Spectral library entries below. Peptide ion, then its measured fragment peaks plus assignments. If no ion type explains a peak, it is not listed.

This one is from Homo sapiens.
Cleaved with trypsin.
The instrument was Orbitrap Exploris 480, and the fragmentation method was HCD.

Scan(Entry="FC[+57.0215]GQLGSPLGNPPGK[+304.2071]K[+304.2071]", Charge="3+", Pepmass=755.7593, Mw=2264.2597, mz_values=[120.080, 183.148, 186.087, 211.144, 268.165, 305.214, 308.106, 346.118, 365.127, 382.207, 451.319, 459.201, 470.825, 493.185, 519.350, 567.877, 653.409, 709.952, 749.963, 758.477, 801.992, 830.504, 940.642, 1037.693, 1134.747], intensity_values=[23, 6, 4, 4, 3, 12, 19, 11, 3, 7, 10, 3, 4, 7, 11, 100, 15, 4, 3, 26, 4, 5, 5, 14, 26], ann=["F immonium", "int. PL-CO", "int. GQ", "int. PL", "int. PLG", "intact tag", "b2", "int. C[+57.0215]GQ", "b3", "int. PLGN", "y1", "int. C[+57.0215]GQL", "y3²⁺", "b4", "y4²⁺", "y5²⁺", "y7²⁺", "y8²⁺", "y9-NH3²⁺", "y9²⁺", "y10²⁺", "y11²⁺", "y3", "y4", "y5"])
Assignment confidence: 99%

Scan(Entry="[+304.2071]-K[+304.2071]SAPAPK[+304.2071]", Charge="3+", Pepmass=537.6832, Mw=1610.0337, mz_values=[305.214, 369.261, 412.777, 448.296, 451.319, 532.339, 548.372, 619.410, 716.462, 737.516, 787.498, 824.548, 874.533, 895.585, 1035.677, 1063.675], intensity_values=[27, 6, 17, 39, 24, 21, 100, 11, 48, 7, 7, 5, 16, 11, 6, 17], ann=["intact tag", "b1²⁺", "b2²⁺", "b3²⁺", "y1", "b5²⁺", "y2", "y3", "y4", "b1", "y5", "b2", "y6", "b3", "a5", "b5"])
Assignment confidence: 99%

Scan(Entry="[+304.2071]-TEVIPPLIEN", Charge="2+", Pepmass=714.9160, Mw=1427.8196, mz_values=[167.117, 183.149, 195.112, 211.144, 215.139, 243.134, 244.092, 262.103, 305.214, 308.196, 406.262, 421.280, 535.304, 550.323, 606.377, 634.372, 665.349, 682.375, 719.461, 729.447, 747.456, 1054.646], intensity_values=[4, 5, 4, 10, 7, 11, 16, 3, 15, 26, 7, 14, 27, 8, 15, 79, 5, 19, 6, 4, 100, 3], ann=["int. PP-CO", "int. IP-CO", "int. PP", "int. IP", "int. IE-CO", "int. IE", "y2-H2O", "y2", "intact tag", "int. IPP", "b1", "int. IPPL", "b2", "int. PPLIE", "a3", "b3", "y6-NH3", "y6", "a4", "b4-H2O", "b4", "b7"])
Assignment confidence: 99%

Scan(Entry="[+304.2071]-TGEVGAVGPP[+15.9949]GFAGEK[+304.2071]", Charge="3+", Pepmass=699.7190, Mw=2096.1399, mz_values=[120.080, 143.081, 155.081, 171.076, 211.107, 268.128, 305.214, 318.144, 325.150, 406.261, 415.196, 451.319, 486.234, 513.281, 543.255, 561.808, 564.329, 580.361, 592.325, 637.382, 691.393, 708.419, 748.414, 791.456, 801.441, 819.451, 855.487, 890.524, 912.509, 918.519, 975.541, 1025.557, 1122.609, 1179.630], intensity_values=[34, 7, 17, 30, 5, 20, 14, 9, 10, 8, 8, 37, 5, 14, 6, 59, 5, 9, 36, 55, 20, 47, 54, 21, 7, 100, 13, 9, 14, 45, 55, 48, 12, 8], ann=["F immonium", "int. P[+15.9949]G-CO", "int. GP", "int. P[+15.9949]G", "int. PP[+15.9949]", "int. GPP[+15.9949]", "intact tag", "int. P[+15.9949]GF", "int. GPP[+15.9949]G", "b1", "int. PP[+15.9949]GF", "y1", "int. PP[+15.9949]GFA", "y7²⁺", "int. PP[+15.9949]GFAG", "y8²⁺", "a3", "y2", "b3", "y3", "b4", "y4", "b5", "a6", "b6-H2O", "b6", "y5", "a7", "y6", "b7", "b8", "y7", "y8", "y9"])
Assignment confidence: 90%